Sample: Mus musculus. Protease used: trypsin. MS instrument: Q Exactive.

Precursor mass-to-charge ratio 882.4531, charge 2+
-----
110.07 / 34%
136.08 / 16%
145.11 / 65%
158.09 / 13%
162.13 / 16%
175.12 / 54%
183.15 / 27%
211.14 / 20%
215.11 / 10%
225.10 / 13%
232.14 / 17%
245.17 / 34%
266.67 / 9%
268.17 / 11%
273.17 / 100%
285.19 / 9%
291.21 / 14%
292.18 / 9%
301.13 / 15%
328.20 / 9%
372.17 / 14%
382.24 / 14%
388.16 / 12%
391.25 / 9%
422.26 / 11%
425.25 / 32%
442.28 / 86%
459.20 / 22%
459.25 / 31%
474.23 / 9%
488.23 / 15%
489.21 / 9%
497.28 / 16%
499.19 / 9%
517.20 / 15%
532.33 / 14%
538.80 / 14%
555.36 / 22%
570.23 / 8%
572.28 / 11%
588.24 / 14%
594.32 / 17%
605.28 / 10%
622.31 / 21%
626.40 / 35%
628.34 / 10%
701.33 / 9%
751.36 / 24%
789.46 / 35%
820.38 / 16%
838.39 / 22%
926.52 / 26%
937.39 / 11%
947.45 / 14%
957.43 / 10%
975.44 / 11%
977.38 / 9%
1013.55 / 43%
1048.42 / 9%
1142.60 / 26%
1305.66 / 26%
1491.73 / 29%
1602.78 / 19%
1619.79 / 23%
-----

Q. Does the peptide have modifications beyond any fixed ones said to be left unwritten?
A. Yes, the peptide is modified: an iTRAQ 4-plex tag on the N-terminus.

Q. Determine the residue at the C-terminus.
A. R = arginine.

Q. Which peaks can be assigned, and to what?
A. y1 = 175.12; y2 = 232.14; y4 = 442.28; y5 = 555.36; y6 = 626.40; y7 = 789.46; y8 = 926.52; y9 = 1013.55; y10 = 1142.60; y11 = 1305.66; y12 = 1491.73; b1 = 273.17; b2 = 459.25; b3 = 622.31; b5 = 838.39; b6 = 975.44; b6^2+ = 488.23; b8^2+ = 605.28; y1-NH3 = 158.09; y2-NH3 = 215.11; y3-NH3 = 328.20; y4-NH3 = 425.25; b5-H2O = 820.38; b6-H2O = 957.43; a1 = 245.17; a3 = 594.32; a6 = 947.45; internal LP-CO = 183.15; internal LP = 211.14; internal SH = 225.10; internal PLG = 268.17; internal HY = 301.13; internal HYA = 372.17; internal SHY = 388.16; internal SHYA = 459.20; internal YESH = 517.20; imm H = 110.07; imm Y = 136.08; whole tag = 145.11

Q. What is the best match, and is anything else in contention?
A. [+144.1021]-QWYESHYALPLGR, probability 99%

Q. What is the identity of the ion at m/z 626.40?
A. mz=626.40; ion=y6; description=the last 6 residues (ALPLGR), charge 1+

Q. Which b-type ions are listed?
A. b1, b2, b3, b5, b6 and b8.

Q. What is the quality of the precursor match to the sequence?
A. Referenced to the computed m/z of 882.4529, the error is +0.2 ppm.

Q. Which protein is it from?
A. Small ribosomal subunit protein eS8 (Rps8, P62242), residues 111 to 123.